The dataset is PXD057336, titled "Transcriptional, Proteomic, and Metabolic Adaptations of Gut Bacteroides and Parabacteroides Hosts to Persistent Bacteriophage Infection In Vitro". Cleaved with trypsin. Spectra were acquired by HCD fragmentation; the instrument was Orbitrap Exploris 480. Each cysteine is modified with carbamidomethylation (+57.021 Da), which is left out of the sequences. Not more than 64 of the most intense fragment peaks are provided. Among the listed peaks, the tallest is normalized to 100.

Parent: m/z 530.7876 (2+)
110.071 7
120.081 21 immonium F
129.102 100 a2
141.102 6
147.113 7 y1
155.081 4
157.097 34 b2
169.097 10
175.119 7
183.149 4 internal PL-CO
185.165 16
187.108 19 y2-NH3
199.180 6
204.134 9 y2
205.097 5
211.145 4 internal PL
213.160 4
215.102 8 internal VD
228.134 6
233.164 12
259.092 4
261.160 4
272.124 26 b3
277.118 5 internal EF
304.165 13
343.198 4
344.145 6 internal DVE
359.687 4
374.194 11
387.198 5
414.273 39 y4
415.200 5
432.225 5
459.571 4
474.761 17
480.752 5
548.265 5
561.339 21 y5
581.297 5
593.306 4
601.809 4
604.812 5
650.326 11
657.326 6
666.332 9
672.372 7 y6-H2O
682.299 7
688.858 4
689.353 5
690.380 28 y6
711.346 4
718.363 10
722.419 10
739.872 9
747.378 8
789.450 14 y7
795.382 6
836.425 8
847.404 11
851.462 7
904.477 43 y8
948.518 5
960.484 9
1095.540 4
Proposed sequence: GVDVEFPLGK - high
Mods: none
Precursor error: +0.6 ppm
Backbone bonds with an ion: 7 of 9
Neutral mass: 1059.561 Da
Stretches of unproven order: G1-V2, P7-L8